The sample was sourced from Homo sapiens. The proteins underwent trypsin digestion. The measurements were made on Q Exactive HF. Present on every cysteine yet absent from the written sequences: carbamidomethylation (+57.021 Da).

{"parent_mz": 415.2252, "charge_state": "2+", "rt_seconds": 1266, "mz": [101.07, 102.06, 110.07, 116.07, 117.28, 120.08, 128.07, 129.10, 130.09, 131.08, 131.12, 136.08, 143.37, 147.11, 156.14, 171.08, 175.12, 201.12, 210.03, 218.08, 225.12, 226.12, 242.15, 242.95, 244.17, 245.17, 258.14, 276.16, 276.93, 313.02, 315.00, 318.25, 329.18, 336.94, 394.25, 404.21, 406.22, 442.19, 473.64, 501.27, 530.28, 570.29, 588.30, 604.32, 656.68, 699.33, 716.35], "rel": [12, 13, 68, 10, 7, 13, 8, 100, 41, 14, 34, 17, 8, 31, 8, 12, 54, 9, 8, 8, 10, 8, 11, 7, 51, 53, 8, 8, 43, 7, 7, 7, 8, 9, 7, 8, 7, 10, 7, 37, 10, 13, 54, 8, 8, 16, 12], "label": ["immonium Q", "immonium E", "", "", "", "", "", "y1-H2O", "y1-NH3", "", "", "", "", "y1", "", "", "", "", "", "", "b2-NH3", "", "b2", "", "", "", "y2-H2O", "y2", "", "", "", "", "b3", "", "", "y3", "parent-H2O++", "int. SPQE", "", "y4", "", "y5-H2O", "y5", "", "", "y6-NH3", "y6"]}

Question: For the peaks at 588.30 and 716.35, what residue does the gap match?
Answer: The gap is 128.05, which matches glutamine (Q), residue mass 128.06.

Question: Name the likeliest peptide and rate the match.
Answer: IQSPQEK (confidence 99%)

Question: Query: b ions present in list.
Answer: b2 and b3.